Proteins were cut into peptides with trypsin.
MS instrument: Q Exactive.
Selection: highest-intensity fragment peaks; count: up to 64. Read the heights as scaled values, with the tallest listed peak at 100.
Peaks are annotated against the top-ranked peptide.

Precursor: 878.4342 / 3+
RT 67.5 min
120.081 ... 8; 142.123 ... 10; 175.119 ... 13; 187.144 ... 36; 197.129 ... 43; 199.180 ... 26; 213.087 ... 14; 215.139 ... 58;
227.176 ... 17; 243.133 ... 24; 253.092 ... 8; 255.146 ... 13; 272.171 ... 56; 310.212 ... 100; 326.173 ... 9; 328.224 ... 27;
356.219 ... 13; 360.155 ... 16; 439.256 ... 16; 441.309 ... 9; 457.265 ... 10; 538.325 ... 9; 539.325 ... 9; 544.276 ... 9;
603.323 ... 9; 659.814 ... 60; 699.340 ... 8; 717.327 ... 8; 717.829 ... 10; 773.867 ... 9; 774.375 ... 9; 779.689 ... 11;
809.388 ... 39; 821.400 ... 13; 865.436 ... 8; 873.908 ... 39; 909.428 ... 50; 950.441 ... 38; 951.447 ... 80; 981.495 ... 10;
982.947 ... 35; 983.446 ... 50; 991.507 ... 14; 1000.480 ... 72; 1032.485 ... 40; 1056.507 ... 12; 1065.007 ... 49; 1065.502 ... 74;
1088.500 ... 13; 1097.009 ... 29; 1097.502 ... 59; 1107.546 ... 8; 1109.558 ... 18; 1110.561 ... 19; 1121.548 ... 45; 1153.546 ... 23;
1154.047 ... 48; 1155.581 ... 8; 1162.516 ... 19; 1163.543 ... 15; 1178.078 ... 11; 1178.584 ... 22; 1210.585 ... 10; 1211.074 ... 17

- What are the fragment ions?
  - y1+, 175.119
- y2+, 272.171
- y5+, 603.323
- y7+, 821.400
- y8+, 950.441
- y10+, 1162.516
- y11++, 659.814
- y12++, 717.327
- y13++, 773.867
- y14++, 809.388
- y15++, 873.908
- y16++, 909.428
- y17++, 982.947
- y18++, 1032.485
- y19++, 1097.009
- y20++, 1153.546
- b2+, 215.139
- b3+, 328.224
- b4+, 441.309
- y2-NH3+, 255.146
- y18-CH4SO++, 1000.480
- y19-CH4SO++, 1065.007
- y19-NH3++, 1088.500
- y20-CH4SO++, 1121.548
- b2-H2O+, 197.129
- b3-H2O+, 310.212
- a2+, 187.144
- int. IL-CO, 199.180
- int. PD, 213.087
- int. IL, 227.176
- int. LE, 243.133
- int. ILE, 356.219
- int. TILE, 457.265
- y12++ M+1, 717.829
- y13++ M+1, 774.375
- y17++ M+1, 983.446
- y19-CH4SO++ M+1, 1065.502
- y19++ M+1, 1097.502
- y20++ M+1, 1154.047

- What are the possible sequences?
  LTILEVM(ox)AEAIDRPDEMSPYAPR (high, 99%)